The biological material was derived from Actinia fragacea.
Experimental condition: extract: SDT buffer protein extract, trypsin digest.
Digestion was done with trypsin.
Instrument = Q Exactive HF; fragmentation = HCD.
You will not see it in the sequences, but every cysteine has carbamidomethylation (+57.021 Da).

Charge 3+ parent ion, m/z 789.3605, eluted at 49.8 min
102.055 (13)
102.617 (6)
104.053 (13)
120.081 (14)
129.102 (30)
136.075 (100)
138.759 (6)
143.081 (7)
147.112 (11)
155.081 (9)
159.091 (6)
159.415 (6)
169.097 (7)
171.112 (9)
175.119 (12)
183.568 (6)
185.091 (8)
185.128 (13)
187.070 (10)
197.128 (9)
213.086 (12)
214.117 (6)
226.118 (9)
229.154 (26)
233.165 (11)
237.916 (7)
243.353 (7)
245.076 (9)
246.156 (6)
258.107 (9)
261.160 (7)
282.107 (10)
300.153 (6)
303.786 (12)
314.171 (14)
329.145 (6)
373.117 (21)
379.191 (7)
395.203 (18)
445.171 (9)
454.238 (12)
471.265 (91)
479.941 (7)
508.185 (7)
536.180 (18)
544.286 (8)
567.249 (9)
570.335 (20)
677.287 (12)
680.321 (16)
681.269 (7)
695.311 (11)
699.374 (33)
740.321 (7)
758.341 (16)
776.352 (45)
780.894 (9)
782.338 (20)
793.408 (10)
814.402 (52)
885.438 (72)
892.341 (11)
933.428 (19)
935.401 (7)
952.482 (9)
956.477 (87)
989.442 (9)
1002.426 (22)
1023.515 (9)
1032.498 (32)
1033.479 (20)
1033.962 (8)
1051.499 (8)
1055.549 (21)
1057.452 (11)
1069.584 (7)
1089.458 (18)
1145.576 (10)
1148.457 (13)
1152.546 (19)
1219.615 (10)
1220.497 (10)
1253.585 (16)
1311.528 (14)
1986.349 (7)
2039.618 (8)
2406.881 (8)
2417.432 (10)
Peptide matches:
- AAADQGYVPDCYVAADEVPQAR [0.99]
Modified residues: only the fixed ones | Molecular formula: C101H152N28O36S | Calculated monoisotopic mass: 2365.0645 Da | Matched intensity: 53% | Cleavages seen: 15 of 21 | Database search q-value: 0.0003 | Source protein: Uncharacterized protein LOC116289900 (LOC116289900, A0A6P8HAR1) | Stretches of unproven order: Q5-Y7, P9-C11, P19-Q20
Peak identities: 175.119 y1 +R; 246.156 y2 +A; 471.265 y4 +PQ; 570.335 y5 +V; 699.374 y6 +E; 814.402 y7 +D; 885.438 y8 +A; 956.477 y9 +A; 1055.549 y10 +V; 143.081 b2 +AA; 214.117 b3 +A; 329.145 b4 +D; 677.287 b7 +QGY; 776.352 b8 +V; 1148.457 b11 +PDC; 1311.528 b12 +Y; 454.238 y4-NH3; 758.341 b8-H2O; 171.112 internal VA; 185.091 internal PD-CO; 187.070 internal AD; 197.128 internal VP; 213.086 internal PD; 226.118 internal PQ; 245.076 internal DE; 258.107 internal AAD; 373.117 internal PDC; 536.180 internal PDCY; 102.055 imm. E; 136.075 imm. Y